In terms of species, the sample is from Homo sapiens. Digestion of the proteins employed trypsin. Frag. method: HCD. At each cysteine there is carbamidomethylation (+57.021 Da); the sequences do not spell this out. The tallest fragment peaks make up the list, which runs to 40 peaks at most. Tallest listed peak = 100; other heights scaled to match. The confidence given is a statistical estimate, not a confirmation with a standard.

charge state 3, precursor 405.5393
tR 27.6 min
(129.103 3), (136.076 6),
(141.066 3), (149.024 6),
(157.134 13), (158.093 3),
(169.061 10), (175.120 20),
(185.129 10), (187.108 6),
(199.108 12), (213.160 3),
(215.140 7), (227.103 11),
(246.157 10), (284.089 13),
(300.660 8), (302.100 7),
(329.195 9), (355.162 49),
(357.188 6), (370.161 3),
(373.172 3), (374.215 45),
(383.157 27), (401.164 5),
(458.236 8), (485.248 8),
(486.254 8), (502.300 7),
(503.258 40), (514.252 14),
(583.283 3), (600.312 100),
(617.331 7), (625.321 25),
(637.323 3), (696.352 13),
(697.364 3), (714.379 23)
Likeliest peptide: EGDVLTPEQAR - 99%
Elemental formula: C50H83N15O20; Error: +1.8 ppm; Intensity explained: 74%; Protein: mRNA turnover protein 4 homolog (MRTO4, Q9UKD2); Location: 178-188; Species: Homo sapiens
Fragment assignments:
(129.103 3) (?), (136.076 6) (?),
(141.066 3) (?), (149.024 6) (?),
(157.134 13) (?), (158.093 3) (y1-NH3),
(169.061 10) (b2-H2O), (175.120 20) (y1),
(185.129 10) (?), (187.108 6) (?),
(199.108 12) (TP internal), (213.160 3) (VL internal),
(215.140 7) (LT internal), (227.103 11) (PE internal),
(246.157 10) (y2), (284.089 13) (b3-H2O),
(300.660 8) (y5 2+), (302.100 7) (b3),
(329.195 9) (?), (355.162 49) (PEQ internal),
(357.188 6) (y3-NH3), (370.161 3) (?),
(373.172 3) (a4), (374.215 45) (y3),
(383.157 27) (b4-H2O), (401.164 5) (b4),
(458.236 8) (?), (485.248 8) (y4-H2O),
(486.254 8) (a5), (502.300 7) (?),
(503.258 40) (y4), (514.252 14) (b5),
(583.283 3) (y5-NH3), (600.312 100) (y5),
(617.331 7) (?), (625.321 25) (?),
(637.323 3) (?), (696.352 13) (?),
(697.364 3) (?), (714.379 23) (?)